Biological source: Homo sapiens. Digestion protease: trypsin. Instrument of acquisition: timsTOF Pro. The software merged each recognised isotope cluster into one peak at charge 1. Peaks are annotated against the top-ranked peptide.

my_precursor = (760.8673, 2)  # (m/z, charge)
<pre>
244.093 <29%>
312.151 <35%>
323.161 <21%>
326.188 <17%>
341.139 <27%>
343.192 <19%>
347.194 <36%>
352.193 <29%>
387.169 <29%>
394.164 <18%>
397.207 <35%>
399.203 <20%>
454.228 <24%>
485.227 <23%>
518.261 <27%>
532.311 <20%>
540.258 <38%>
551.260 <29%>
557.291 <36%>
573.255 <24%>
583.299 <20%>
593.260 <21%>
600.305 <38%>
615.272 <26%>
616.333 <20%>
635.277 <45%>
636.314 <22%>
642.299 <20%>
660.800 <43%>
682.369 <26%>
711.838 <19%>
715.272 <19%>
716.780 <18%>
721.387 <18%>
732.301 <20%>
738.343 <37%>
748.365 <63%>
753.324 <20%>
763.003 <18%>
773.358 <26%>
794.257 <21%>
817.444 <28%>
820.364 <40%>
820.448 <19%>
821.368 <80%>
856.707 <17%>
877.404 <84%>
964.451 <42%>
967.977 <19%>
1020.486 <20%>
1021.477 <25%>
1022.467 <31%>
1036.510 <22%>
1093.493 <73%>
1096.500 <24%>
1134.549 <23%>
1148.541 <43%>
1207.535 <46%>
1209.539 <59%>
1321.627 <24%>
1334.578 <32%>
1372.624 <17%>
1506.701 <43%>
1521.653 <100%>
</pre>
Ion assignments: 347.194 y3 | 540.258 b5-NH3 | 557.291 b5 | 635.277 y6 | 660.800 y12²⁺ | 748.365 y7 | 773.358 b7 | 877.404 y8 | 964.451 y9 | 1093.493 y10 | 1207.535 y11
Possible peptides:
- VTLNESEIC(+57.02)AGAEK | almost certain
Chemical formula: C62H105N17O25S | Precursor error: +0.8 ppm | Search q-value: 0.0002 | Source protein: Hepatocyte growth factor (HGF, P14210) | Residues: 650-663 | Organism: Homo sapiens | Neutral mass: 1519.720 Da | Residues whose order the peaks leave open: V1-T2, C9-G11, A12-K14